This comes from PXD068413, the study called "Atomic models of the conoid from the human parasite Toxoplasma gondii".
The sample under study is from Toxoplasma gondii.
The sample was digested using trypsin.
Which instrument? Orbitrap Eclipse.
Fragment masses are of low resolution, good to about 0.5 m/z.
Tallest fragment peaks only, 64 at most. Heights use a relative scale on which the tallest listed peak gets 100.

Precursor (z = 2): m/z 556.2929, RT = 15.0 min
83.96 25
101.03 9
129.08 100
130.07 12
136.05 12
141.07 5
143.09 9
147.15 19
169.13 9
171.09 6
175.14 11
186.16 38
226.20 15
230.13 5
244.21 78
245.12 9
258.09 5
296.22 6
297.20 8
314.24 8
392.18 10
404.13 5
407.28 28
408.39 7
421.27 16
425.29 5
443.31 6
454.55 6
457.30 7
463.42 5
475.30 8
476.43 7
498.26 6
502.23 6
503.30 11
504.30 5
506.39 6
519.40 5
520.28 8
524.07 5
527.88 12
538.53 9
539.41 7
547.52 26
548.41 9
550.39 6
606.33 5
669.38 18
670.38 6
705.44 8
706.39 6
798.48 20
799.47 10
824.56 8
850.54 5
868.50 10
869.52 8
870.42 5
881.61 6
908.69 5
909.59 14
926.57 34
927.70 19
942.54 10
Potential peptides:
- GKQEYVYPK (near certain, 99%)
Modified residues: none | Molecular formula: C52H78N12O15 | Mass error: +0.3 ppm | Matched intensity: 63% | Protein match: Transmembrane protein (TGME49_212300, S8G5E3) | Measured neutral mass: 1110.571 Da
What each peak is:
- 129.08: y1-18
- 136.05: Y immonium
- 147.15: y1
- 169.13: b2-17
- 186.16: b2
- 226.20: y2-18
- 244.21: y2
- 296.22: b3-18
- 297.20: b3-17
- 314.24: b3
- 407.28: y3
- 408.39: y3 isotope
- 425.29: b4-18
- 443.31: b4
- 506.39: y4
- 527.88: y8^2+
- 547.52: p-18^2+
- 606.33: b5
- 669.38: y5
- 670.38: y5 isotope
- 705.44: b6
- 798.48: y6
- 799.47: y6 isotope
- 850.54: b7-18
- 868.50: b7
- 926.57: y7
- 927.70: y7 isotope